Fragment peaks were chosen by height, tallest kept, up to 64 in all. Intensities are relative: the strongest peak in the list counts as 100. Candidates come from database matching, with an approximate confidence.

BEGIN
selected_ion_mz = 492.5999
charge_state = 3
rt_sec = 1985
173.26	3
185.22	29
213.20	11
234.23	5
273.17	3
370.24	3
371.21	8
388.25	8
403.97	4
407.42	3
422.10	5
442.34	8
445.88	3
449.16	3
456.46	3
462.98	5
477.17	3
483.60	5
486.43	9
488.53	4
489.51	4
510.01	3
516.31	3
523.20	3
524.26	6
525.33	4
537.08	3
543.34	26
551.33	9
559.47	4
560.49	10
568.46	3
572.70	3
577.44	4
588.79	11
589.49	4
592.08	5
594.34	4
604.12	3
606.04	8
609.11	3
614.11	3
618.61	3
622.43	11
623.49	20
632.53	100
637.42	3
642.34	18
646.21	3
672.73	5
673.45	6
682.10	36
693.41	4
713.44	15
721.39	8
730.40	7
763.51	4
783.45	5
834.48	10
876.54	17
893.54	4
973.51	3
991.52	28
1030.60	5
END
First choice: IVSGKDYAVTAHSK (very strong)
Modified residues: none | Precursor mass error: -0.1 ppm | Matched intensity: 65% | Backbone bonds with an ion: 12 of 13 | Source protein: L-lactate dehydrogenase (LOC110088549, A0A6J0V0Z8) | Position in protein: 77-90 | Measured neutral mass: 1474.778 Da
Fragment ions: {"a2": 185.22, "b2": 213.20, "y2": 234.23, "y3": 371.21, "y4": 442.34, "y5": 543.34, "y10-H2O^2+": 551.33, "y10^2+": 560.49, "y11^2+": 588.79, "y12-H2O^2+": 623.49, "y12^2+": 632.53, "y6": 642.34, "y13^2+": 682.10, "y7": 713.44, "b7": 763.51, "b8": 834.48, "y8": 876.54, "y9-H2O": 973.51, "y9": 991.52}

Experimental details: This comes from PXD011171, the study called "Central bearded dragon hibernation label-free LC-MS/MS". The biological source of the sample is Pogona vitticeps. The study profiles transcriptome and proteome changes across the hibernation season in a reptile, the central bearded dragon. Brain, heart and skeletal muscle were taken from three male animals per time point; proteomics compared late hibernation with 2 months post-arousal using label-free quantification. enzyme=trypsin. The mass spectrometer was Orbitrap Fusion Lumos. Low-resolution MS/MS; allow 0.5 m/z on fragment masses.